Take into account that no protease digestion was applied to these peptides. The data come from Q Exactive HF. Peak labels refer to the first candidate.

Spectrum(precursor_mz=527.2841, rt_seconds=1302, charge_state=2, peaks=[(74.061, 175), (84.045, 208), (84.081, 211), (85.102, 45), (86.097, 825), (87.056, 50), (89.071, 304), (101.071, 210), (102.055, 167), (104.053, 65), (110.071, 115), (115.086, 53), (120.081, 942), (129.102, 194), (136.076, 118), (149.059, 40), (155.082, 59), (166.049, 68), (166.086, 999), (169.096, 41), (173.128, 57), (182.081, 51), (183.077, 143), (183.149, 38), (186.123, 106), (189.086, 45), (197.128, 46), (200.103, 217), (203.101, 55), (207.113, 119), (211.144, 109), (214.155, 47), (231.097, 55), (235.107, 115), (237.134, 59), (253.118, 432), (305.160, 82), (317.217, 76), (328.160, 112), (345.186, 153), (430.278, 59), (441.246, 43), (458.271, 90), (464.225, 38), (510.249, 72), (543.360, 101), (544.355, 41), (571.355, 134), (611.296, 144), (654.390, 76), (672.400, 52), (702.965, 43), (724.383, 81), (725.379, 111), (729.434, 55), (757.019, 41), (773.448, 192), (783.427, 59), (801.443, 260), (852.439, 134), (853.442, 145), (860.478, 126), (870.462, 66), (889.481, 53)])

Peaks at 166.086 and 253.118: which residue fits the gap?
The residue matching the gap of 87.032 is serine (S), residue mass 87.032.

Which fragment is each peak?
74.061 [a1], 84.045 [Imm-E-18], 86.097 [Imm-L/I], 102.055 [Imm-E], 120.081 [Imm-F], 166.086 [y1], 189.086 [b2], 203.101 [internal TE-28], 231.097 [internal TE], 235.107 [y2-18], 253.118 [y2], 328.160 [b3-17], 345.186 [b3], 430.278 [a4], 441.246 [b4-17], 458.271 [b4], 543.360 [a5], 571.355 [b5], 654.390 [b6-18], 672.400 [b6], 773.448 [a7], 783.427 [b7-18], 801.443 [b7], 870.462 [b8-18]

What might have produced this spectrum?
  TSRIITESF (firm)

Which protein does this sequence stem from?
Versican core protein (VCAN, P13611), residues 1673 to 1681.